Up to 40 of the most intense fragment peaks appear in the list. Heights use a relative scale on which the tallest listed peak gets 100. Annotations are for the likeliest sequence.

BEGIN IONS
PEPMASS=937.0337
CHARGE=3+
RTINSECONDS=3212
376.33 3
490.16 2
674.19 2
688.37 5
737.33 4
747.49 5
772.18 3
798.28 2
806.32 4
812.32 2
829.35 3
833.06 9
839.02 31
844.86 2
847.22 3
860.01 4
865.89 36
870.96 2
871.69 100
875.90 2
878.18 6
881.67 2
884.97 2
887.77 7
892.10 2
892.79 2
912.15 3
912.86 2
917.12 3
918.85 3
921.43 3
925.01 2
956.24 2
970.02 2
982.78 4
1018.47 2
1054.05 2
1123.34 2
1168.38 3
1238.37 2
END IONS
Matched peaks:
y1 +K[+229.1629]: 376.33
y5: 747.49
y9++: 737.33
b2 +[+229.1629]-ME: 490.16
b4 +S[+79.9663]D: 772.18
y8-H3PO4: 1018.47
y9-H3PO4++: 688.37
y11-H3PO4++: 829.35
b5-H2O: 921.43
b6-H3PO4: 956.24
b7-H3PO4: 1123.34
b8-H3PO4: 1238.37
b9-H3PO4++: 798.28
b12-H3PO4++: 982.78
b16-H3PO4++: 1168.38
Best match: [+229.1629]-MES[+79.9663]DS[+79.9663]DS[+79.9663]DK[+229.1629]S[+79.9663]SDNSGLK[+229.1629]
Confidence: 0.60
Not ruled out: [+229.1629]-MES[+79.9663]DS[+79.9663]DS[+79.9663]DK[+229.1629]SS[+79.9663]DNSGLK[+229.1629], probability 0.35
Too few site-determining ions to place the modification firmly.
From protein: Hepatoma-derived growth factor-related protein 2 (HDGFL2, Q7Z4V5)

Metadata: Sample from Homo sapiens. Proteins were proteolysed with trypsin. Mass spectrometer: Orbitrap Fusion Lumos. Fragmentation method: CID. MS2 resolution: low (0.5 m/z tolerance).